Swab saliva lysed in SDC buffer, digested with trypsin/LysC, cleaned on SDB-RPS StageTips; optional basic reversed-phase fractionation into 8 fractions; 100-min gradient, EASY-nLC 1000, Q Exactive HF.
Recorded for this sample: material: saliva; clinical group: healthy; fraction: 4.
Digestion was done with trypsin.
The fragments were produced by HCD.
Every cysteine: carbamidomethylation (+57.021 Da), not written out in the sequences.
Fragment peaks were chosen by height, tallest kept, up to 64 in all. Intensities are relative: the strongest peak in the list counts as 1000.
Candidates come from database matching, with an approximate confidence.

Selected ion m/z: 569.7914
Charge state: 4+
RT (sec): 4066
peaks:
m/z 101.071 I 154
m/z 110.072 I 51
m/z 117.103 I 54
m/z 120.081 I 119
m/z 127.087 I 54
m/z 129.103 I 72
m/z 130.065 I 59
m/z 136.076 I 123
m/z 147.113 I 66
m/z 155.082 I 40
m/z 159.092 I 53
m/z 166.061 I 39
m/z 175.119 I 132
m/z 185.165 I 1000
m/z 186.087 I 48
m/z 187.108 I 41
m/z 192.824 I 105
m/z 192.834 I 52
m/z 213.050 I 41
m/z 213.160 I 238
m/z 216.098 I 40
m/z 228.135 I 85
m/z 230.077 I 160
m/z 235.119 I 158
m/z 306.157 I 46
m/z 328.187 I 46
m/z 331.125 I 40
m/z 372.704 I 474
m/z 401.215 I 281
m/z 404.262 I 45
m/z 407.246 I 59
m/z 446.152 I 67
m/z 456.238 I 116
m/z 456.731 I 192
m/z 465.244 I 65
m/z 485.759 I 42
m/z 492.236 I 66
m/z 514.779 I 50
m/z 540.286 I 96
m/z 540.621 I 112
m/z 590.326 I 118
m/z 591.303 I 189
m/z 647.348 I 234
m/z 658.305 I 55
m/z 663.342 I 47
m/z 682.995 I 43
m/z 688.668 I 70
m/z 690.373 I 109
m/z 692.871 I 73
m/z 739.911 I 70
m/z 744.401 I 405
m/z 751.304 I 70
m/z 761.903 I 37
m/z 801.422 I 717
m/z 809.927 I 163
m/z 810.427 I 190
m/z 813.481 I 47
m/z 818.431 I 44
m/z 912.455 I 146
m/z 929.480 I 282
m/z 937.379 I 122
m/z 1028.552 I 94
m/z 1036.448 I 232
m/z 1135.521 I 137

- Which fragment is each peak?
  {"175.119": "y1 +R", "404.262": "y3 +TK", "590.326": "y5 +GE", "647.348": "y6 +G", "744.401": "y7 +P", "372.704": "y7^2", "801.422": "y8 +G", "401.215": "y8^2", "929.480": "y9 +Q", "465.244": "y9^2", "1028.552": "y10 +V", "514.779": "y10^2", "692.871": "y13^2 +AWV", "809.927": "y15^2 +PH", "540.286": "y15^3", "688.668": "y19^3", "213.160": "b2 +LV", "328.187": "b3 +D", "658.305": "b6 +NTD", "912.455": "y9-NH3", "456.238": "y9-H2O^2", "456.731": "y9-NH3^2", "185.165": "a2", "127.087": "internal GP-CO", "155.082": "internal GP", "186.087": "internal QG", "216.098": "internal NT", "228.135": "internal VQ", "230.077": "internal DN", "235.119": "internal PH", "306.157": "internal PHA", "331.125": "internal DNT", "446.152": "internal DNTD", "492.236": "internal PHAW", "591.303": "internal PHAWV", "690.373": "internal PHAWVV", "101.071": "imm Q", "110.072": "imm H", "159.092": "imm W", "540.621": "y15^3+i", "810.427": "y15^2+i"}

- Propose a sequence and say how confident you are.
  LVDNTDPHAWVVQGPGGETKR
Conf.: secure, 99%

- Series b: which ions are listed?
  b2, b3 and b6.